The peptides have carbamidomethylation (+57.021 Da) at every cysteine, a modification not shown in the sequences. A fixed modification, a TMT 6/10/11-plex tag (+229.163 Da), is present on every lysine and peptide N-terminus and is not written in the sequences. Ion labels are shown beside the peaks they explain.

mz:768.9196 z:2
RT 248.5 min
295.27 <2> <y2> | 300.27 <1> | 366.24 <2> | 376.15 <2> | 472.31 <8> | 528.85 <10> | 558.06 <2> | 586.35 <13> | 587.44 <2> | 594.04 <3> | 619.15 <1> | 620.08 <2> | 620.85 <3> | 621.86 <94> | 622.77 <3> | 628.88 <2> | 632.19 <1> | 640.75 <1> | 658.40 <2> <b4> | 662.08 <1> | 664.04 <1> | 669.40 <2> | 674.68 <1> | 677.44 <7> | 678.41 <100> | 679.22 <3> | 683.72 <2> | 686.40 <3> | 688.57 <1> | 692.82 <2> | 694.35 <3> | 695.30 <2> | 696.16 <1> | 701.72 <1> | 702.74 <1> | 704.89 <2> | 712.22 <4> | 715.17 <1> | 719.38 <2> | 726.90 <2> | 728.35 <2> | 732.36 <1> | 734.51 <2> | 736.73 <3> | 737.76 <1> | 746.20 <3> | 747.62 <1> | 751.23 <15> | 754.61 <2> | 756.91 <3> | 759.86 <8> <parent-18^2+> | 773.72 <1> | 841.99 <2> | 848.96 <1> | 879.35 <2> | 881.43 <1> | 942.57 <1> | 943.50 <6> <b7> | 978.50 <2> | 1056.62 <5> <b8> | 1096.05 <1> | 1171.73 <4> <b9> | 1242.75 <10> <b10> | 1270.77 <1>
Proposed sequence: VTEVDGLLDALY
Estimated probability: 0.90
Modifications: only the fixed ones; Mass error: -2.6 ppm; Bond coverage: 5 of 11; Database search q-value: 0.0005; Species: Rattus norvegicus; Measured neutral mass: 1535.825 Da; Order taken from the database: V1-V4, D5-L7, L11-Y12

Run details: Sample origin: Rattus norvegicus. Recorded for this sample: strain: Han Wistar (RjHan:WI); time: 12 weeks on diet; diet: CDAA and CSAA animals mixed in one TMT plex. Digestion protease: trypsin. Fragment spectra were generated by CID and measured on Orbitrap Fusion Lumos. Fragments were measured at unit resolution, so match them within 0.5 m/z.